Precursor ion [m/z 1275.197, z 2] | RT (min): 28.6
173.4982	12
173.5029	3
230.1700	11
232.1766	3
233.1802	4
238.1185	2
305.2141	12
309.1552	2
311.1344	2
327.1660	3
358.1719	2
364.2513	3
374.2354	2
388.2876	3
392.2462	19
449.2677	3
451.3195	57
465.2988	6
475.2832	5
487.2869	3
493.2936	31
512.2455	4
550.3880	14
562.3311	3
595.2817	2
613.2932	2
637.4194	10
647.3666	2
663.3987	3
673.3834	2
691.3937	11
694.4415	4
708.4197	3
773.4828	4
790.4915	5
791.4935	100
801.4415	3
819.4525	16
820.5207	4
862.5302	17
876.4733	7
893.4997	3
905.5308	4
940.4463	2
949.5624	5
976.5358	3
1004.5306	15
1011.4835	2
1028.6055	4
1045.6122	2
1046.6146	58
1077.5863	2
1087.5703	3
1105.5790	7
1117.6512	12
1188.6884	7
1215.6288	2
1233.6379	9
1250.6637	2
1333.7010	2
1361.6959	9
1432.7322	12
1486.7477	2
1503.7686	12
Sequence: [+304.2071]-STPTQGQTQQAAPSAPGSVK[+304.2071]
Estimated confidence: 99%
Formula: C96[13C]14H183N27[15N]4O37; Backbone bonds with an ion: 18 of 19; From protein: Sidekick cell adhesion molecule 2 (Sdk2, A0A0G2K999); Position in protein: 1715-1734; Stretches of unproven order: P3-T4
Ions assigned:
tag ion	305.2141
PTQ-H2O internal	309.1552
PTQ internal	327.1660
QTQ internal	358.1719
a1	364.2513
b1	392.2462
y1	451.3195
a2	465.2988
b2-H2O	475.2832
b2	493.2936
PTQGQ internal	512.2455
y2	550.3880
PTQGQT internal	613.2932
y3	637.4194
a4	663.3987
b4-H2O	673.3834
b4	691.3937
y4	694.4415
y5-H2O	773.4828
y5	791.4935
b5-H2O	801.4415
b5	819.4525
y6	862.5302
b6	876.4733
y7	949.5624
a7	976.5358
b7	1004.5306
y8-H2O	1028.6055
y8	1046.6146
a8	1077.5863
b8-H2O	1087.5703
b8	1105.5790
y9	1117.6512
y10	1188.6884
b9-H2O	1215.6288
b9	1233.6379
a10	1333.7010
b10	1361.6959
b11	1432.7322
b12-NH3	1486.7477
b12	1503.7686

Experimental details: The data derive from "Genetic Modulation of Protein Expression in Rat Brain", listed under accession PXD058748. Organism: Rattus norvegicus. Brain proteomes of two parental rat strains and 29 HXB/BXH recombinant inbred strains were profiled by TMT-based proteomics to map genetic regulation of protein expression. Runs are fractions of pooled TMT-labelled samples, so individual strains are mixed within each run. The peptides result from digestion with trypsin. Instrument: Orbitrap Fusion (fragmentation by HCD).